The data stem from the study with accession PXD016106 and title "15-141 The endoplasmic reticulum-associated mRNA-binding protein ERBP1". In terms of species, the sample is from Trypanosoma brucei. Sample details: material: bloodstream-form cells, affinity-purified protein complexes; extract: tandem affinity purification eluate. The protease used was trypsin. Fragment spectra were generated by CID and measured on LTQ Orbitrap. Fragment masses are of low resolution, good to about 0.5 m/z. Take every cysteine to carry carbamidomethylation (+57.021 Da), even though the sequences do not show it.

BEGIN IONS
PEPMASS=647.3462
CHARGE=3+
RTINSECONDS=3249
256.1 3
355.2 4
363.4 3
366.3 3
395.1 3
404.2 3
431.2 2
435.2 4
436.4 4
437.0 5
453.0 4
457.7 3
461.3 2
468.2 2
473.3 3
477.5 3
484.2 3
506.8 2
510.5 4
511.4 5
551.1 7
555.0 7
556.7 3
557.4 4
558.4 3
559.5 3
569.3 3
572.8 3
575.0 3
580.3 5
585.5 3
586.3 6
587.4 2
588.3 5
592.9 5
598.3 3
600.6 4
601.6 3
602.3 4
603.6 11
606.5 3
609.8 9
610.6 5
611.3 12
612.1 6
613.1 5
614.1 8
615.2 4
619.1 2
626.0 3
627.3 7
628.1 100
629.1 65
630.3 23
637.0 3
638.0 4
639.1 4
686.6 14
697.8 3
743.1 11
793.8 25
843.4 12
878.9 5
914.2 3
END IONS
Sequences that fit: {"(+42.01)-AAAVTIEELQNQLDARR": 0.99}
Mods: acetylation on the N-terminus
Chemical formula: C81H138N26O29
Theoretical neutral mass: 1939.0123 Da
Matched intensity: 16%
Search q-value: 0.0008
From protein: DUF4201 domain-containing protein (Tb11.02.0210, Q386P9)
Residues: 2-18
Taxon: Trypanosoma brucei
Order taken from the database: E7-R17
Ions assigned:
mz,ion
256.1,b3+
355.2,b4+
569.3,b6+
609.8,y16+++
686.6,y11++
743.1,y12++
793.8,y13++
843.4,y14++